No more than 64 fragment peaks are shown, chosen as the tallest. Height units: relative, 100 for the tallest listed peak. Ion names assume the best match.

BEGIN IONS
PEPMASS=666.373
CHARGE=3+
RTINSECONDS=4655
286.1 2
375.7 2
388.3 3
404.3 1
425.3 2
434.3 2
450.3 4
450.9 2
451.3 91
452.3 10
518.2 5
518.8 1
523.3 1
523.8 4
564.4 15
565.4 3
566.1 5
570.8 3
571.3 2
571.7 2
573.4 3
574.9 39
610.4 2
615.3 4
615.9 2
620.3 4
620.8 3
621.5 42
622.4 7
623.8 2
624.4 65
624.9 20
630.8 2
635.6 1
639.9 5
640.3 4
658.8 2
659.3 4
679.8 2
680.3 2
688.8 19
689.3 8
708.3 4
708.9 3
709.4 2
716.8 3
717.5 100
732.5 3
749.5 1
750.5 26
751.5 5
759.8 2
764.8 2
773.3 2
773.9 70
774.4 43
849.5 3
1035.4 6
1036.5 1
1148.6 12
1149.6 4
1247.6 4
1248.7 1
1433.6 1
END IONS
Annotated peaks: y4++ = 375.7, y5++ = 425.3, y1 = 451.3, y1 isotope = 452.3, b7++ = 518.2, y2 = 564.4, y2 isotope = 565.4, b8++ = 574.9, b9-H2O++ = 615.3, y3 = 621.5, y3 isotope = 622.4, b9++ = 624.4, b10-H2O++ = 679.8, b10++ = 688.8, b11-H2O++ = 708.3, b11++ = 717.5, y4-H2O = 732.5, y4 = 750.5, y4 isotope = 751.5, b12++ = 773.9, y5 = 849.5, b7 = 1035.4, b7 isotope = 1036.5, b8 = 1148.6, b8 isotope = 1149.6, b9 = 1247.6, b9 isotope = 1248.7
Rank 1: [+304.2071]-ESGLNDDLVEGLK[+304.2071]
Posterior probability: 99%
Mods: a TMTpro tag on the N-terminus and a TMTpro tag on K13 | Formula: C74[13C]14H147N17[15N]4O30 | Intensity explained: 78% | Bonds covered: 6 of 12 | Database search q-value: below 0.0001 | Protein match: Sugar ABC transporter, sugar-binding protein (KY5_1999c, A0A291Q6B2) | Organism: Streptomyces formicae

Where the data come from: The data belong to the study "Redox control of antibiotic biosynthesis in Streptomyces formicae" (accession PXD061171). Sample source (organism): Streptomyces formicae. Experimental condition: material: whole-cell biomass; medium: SFM agar; time: 5 days growth. The digestion used trypsin. Acquisition: CID on Orbitrap Eclipse. Fragments were measured at unit resolution, so match them within 0.5 m/z.